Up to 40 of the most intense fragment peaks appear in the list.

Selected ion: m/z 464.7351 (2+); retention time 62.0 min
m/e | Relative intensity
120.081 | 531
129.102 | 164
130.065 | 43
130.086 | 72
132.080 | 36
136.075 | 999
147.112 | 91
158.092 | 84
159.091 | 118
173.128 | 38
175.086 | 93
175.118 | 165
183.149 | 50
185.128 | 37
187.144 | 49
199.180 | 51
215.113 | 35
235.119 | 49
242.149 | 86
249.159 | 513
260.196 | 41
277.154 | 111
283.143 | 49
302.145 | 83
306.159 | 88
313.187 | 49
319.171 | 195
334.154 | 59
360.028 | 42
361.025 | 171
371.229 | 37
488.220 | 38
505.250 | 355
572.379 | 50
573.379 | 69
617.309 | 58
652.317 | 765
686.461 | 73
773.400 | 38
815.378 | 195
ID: LYFWSGR
Estimated probability: 99%
Modified residues: none
Elemental formula: C46H61N11O10
Error: -5.0 ppm
Intensity explained: 74%
Bonds covered: 5 of 6
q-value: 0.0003
Protein: Host cell factor 2 (Hcfc2, Q9D968)
Observed mass: 927.456 Da
Order not shown by the fragments: S5-G6
Assignments: immonium F = 120.081, immonium Y = 136.075, y1-NH3+ = 158.092, immonium W = 159.091, y1+ = 175.118, y2-NH3+ = 215.113, a2+ = 249.159, b2+ = 277.154, y3-NH3+ = 302.145, internal FW-CO = 306.159, y3+ = 319.171, internal FW = 334.154, y4-NH3+ = 488.220, y4+ = 505.250, y5+ = 652.317, y6+ = 815.378

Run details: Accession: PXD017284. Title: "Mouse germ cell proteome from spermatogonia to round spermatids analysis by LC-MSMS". Biological source: Mus musculus. Sample conditions: material: male germ cells; fraction: fraction 5. The sample was digested using trypsin. These are HCD spectra acquired on Q Exactive HF.